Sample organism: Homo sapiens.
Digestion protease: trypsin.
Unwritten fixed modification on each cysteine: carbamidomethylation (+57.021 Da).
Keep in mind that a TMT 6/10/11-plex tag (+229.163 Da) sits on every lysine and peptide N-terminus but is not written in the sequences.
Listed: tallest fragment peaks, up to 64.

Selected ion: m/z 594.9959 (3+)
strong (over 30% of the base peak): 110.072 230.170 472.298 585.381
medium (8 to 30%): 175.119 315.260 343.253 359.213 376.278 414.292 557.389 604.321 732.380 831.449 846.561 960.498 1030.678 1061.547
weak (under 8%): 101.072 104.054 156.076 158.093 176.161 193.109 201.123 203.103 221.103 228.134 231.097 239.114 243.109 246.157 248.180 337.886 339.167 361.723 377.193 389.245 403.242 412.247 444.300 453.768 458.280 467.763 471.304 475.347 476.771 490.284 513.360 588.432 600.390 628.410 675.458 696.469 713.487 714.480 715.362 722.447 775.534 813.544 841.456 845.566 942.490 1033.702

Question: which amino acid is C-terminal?
R, that is, arginine.

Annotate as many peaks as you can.
101.07  immonium Q
104.05  immonium M
110.07  immonium H
158.09  y1-NH3
175.12  y1
203.10  int. TE-CO
221.10  int. HT-H2O
228.13  int. VQ
230.17  intact tag
231.10  int. TE
239.11  int. HT
243.11  int. QN
246.16  y2
359.21  b1
361.72  b4++
377.19  y3
403.24  b5-H2O++
412.25  b5++
444.30  a2
467.76  b6-H2O++
472.30  b2
476.77  b6++
490.28  y4
557.39  a3
585.38  b3
604.32  y5
715.36  y6-NH3
722.45  b4
732.38  y6
831.45  y7
942.49  y8-H2O
960.50  y8
1061.55  y9

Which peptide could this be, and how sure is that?
ELLHTEVQNLMAR (prob. 99%)

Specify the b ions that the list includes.
b1, b2, b3, b4, b5 and b6.

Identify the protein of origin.
Serine/threonine-protein kinase ULK3 (ULK3, Q6PHR2), residues 424 to 436.